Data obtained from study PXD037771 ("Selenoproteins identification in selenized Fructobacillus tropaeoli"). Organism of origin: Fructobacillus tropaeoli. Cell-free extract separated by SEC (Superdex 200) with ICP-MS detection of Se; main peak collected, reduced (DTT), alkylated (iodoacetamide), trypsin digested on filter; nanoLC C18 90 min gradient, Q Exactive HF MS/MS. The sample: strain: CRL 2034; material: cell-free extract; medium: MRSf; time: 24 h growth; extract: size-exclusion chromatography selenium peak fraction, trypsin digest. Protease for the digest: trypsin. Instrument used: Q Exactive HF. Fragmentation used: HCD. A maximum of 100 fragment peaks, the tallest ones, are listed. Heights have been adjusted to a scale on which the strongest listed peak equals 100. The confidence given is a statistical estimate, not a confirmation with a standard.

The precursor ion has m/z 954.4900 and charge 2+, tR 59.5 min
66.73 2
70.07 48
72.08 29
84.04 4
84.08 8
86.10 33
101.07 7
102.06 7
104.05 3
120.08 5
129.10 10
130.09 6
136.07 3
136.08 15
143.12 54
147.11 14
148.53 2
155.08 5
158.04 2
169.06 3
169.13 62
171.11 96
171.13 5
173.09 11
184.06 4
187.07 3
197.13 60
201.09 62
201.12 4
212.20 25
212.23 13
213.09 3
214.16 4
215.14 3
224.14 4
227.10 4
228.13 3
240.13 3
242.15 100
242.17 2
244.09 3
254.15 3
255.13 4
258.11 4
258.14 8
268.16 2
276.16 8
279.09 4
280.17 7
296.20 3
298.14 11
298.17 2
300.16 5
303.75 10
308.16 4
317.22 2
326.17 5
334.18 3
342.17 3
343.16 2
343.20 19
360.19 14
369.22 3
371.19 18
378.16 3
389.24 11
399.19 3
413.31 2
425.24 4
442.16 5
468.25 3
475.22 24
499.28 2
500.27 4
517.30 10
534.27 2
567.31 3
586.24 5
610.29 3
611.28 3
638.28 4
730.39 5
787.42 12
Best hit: GIAEPVYDYLGGGVQLEK (99%)
Modifications: none
Precursor error: -1.2 ppm
Share of listed intensity explained: 82%
Observed mass: 1906.965 Da
Peaks accounted for: 70.07 P immonium; 72.08 V immonium; 84.04 E-H2O immonium; 84.08 K-NH3 immonium; 86.10 L/I immonium; 101.07 Q immonium; 102.06 E immonium; 129.10 y1-H2O; 130.09 y1-NH3; 136.08 Y immonium; 143.12 a2; 147.11 y1; 169.13 PV-CO internal; 171.11 b2; 173.09 AE-CO internal; 197.13 PV internal; 201.09 AE internal; 214.16 a3; 224.14 b3-H2O; 227.10 EP internal; 228.13 VQ internal; 242.15 b3; 258.14 y2-H2O; 276.16 y2; 298.14 AEP internal; 308.16 EPV-H2O internal; 326.17 EPV internal; 334.18 YLG internal; 343.20 a4; 360.19 PVY internal; 371.19 b4; 389.24 y3; 442.16 YDY internal; 468.25 b5; 475.22 PVYD internal; 499.28 y4-H2O; 500.27 y4-NH3; 517.30 y4; 567.31 b6; 787.42 y8